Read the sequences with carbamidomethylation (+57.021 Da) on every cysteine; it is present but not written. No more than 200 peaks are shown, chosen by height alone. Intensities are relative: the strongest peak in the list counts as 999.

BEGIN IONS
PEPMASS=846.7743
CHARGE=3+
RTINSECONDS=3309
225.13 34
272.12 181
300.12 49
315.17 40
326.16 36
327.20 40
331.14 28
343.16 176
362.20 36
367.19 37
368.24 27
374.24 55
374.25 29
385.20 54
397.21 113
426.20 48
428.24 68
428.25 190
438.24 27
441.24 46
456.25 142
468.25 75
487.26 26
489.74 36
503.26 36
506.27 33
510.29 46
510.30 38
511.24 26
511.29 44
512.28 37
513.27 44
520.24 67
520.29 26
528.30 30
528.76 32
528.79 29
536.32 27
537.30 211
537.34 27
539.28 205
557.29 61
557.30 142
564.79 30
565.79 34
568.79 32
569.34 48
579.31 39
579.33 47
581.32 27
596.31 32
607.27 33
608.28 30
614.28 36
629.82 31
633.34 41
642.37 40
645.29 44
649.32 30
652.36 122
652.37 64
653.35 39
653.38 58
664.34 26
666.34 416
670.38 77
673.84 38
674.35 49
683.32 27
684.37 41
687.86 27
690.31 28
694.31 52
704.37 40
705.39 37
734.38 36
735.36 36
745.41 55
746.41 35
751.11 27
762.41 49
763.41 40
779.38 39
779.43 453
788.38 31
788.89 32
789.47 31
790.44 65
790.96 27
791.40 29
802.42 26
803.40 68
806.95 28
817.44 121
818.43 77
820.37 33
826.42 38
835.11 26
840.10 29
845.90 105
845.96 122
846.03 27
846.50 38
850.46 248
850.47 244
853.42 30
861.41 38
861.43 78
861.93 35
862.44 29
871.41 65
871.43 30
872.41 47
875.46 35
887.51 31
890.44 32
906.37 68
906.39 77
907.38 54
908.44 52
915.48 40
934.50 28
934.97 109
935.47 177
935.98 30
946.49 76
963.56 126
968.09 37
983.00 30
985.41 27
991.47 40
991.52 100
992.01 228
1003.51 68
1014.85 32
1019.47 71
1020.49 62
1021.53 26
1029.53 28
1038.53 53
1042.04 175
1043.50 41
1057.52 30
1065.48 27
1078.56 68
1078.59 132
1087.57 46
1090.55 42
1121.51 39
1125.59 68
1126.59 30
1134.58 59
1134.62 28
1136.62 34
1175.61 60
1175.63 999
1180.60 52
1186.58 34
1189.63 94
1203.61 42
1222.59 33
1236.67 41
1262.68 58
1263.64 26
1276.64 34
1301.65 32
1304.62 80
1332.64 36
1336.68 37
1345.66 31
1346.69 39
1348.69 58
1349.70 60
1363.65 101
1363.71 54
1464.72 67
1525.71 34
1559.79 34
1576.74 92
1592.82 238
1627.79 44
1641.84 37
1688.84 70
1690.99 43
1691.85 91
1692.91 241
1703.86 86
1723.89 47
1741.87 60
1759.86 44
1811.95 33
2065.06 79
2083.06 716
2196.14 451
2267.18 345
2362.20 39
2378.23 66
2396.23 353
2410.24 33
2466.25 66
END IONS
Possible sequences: {"AAEALTLFEKN(deam)SSPDLAIEYLNK": "confident, 99%"}
Modified residues: deamidation on N11
Chemical formula: C114H180N26O39
Calculated mass: 2537.2901 Da
Error: +4.3 ppm
Backbone bonds with an ion: 19 of 22
Precursor neutral mass: 2537.301 Da
Residues whose order the peaks leave open: L21-K23
Labelled peaks:
- 374.24: y3
- 537.30: y4
- 666.34: y5
- 779.43: y6
- 850.47: y7
- 963.56: y8
- 1078.59: y9
- 1175.63: y10
- 1262.68: y11
- 1349.70: y12
- 1464.72: y13
- 1592.82: y14
- 861.43: y15++
- 934.97: y16++
- 991.52: y17++
- 2083.06: y18
- 1042.04: y18++
- 2196.14: y19
- 2267.18: y20
- 2396.23: y21
- 272.12: b3
- 343.16: b4
- 456.25: b5
- 557.29: b6
- 670.38: b7
- 817.44: b8
- 946.49: b9
- 1189.63: b11
- 1276.64: b12
- 788.38: b15++
- 1688.84: b16
- 1759.86: b17
- 649.32: y5-NH3
- 762.41: y6-NH3
- 579.31: y10-H2O++
- 1703.86: y15-H2O
- 983.00: y17-NH3++
- 2065.06: y18-H2O
- 1125.59: y20-NH3++
- 2378.23: y21-H2O
- 438.24: b5-H2O
- 539.28: b6-H2O
- 652.36: b7-H2O
- 528.79: b10-H2O++
- 629.82: b12-H2O++
- 1345.66: b13-H2O
- 673.84: b13-NH3++
- 779.38: b15-H2O++
- 1741.87: b17-H2O
- 871.43: b17-H2O++
- 315.17: a4
- 428.25: a5
- 300.12: internal SPD
- 510.29: internal PDLAI
- 520.24: internal FEKN(deam)
- 763.41: y6-NH3 M+1
- 861.93: y15++ M+1
- 862.44: y15++ M+2
- 935.47: y16++ M+1
- 935.98: y16++ M+2

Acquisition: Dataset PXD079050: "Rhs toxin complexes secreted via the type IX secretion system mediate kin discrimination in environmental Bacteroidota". Biological source: Chryseobacterium nematophagum. Conditions of this sample: material: culture supernatant (secreted proteins); time: overnight culture; extract: TCA precipitation. The enzyme used for digestion was trypsin. For these measurements the instrument was timsTOF HT.